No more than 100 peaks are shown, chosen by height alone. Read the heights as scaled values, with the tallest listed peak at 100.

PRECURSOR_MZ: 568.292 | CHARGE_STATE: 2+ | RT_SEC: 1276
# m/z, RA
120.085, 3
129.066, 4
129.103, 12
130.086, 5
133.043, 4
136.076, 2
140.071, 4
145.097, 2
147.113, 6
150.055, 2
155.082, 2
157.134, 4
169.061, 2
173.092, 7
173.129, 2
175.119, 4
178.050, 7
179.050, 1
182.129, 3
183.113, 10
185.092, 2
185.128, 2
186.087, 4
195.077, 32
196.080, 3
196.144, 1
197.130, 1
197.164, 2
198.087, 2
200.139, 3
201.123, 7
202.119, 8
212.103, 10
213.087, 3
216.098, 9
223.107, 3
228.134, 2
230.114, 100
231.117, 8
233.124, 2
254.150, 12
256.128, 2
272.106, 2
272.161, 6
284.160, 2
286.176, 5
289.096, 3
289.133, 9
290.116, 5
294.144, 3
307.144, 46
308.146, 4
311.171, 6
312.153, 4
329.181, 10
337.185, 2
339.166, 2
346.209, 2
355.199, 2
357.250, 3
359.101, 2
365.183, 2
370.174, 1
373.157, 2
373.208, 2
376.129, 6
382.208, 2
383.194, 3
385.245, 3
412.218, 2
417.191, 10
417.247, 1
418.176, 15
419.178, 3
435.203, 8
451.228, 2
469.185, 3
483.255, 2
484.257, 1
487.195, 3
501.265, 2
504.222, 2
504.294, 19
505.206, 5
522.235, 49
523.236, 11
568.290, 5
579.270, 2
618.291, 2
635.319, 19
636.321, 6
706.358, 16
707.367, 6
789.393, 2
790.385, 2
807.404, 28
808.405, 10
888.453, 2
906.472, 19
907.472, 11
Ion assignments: 230.114 (b2) | 522.235 (y4) | 307.144 (y2) | 807.404 (y7) | 906.472 (y8) | 635.319 (y5) | 706.358 (y6) | 418.176 (y3-NH3) | 254.150 (int(VTA-H2O)) | 129.103 (y1-H2O) | 523.236 (y4 M+1) | 907.472 (y8 M+1) | 808.405 (y7 M+1) | 183.113 (int(VT-H2O)) | 212.103 (b2-H2O) | 329.181 (b3) | 417.191 (y3-H2O) | 216.098 (int(SQ)) | 289.133 (y2-H2O) | 435.203 (y3) | 202.119 (a2) | 231.117 (b2 M+1) | 201.123 (int(VT)) | 173.092 (int(TA)) | 311.171 (b3-H2O) | 147.113 (y1) | 636.321 (y5 M+1) | 376.129 (int(SQC[Carbamidomethyl])) | 272.161 (int(VTA)) | 707.367 (y6 M+1) | 505.206 (y4-NH3) | 130.086 (y1-NH3) | 286.176 (int(TAI)) | 290.116 (y2-NH3) | 568.290 (prec++) | 308.146 (y2 M+1) | 157.134 (int(AI-CO)) | 133.043 (C(cam) immonium) | 312.153 (b3-NH3) | 200.139 (int(QV-CO)) | 213.087 (b2-NH3) | 419.178 (y3-NH3 M+1) | 289.096 (int(QC[Carbamidomethyl])) | 385.245 (int(VTAI)) | 483.255 (b5-H2O) | 185.128 (int(AI)) | 412.218 (b4-H2O) | 145.097 (int(TA-CO)) | 789.393 (y7-H2O) | 501.265 (b5) | 373.208 (int(TAIS)) | 504.222 (y4-H2O) | 155.082 (int(TA-H2O)) | 228.134 (int(QV)) | 618.291 (y5-NH3) | 173.129 (int(VT-CO)) | 198.087 (int(SQ-H2O)) | 484.257 (b5-H2O M+1)
Possible identities:
1) TQVTAISQC[Carbamidomethyl]K	99%
Monoisotopic mass: 1134.5703 Da; Share of listed intensity explained: 79%; Cleavages seen: 8 of 9; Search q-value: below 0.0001; Organism: Proteus mirabilis; Neutral mass: 1134.569 Da

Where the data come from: The study covers Candida albicans and Proteus mirabilis HI4320. Sample conditions: strain: HI4320; medium: KBM cell culture medium; treatment: none (unconditioned medium); time: 5 h. Proteolysis was carried out with trypsin. Acquisition instrument: Q Exactive HF.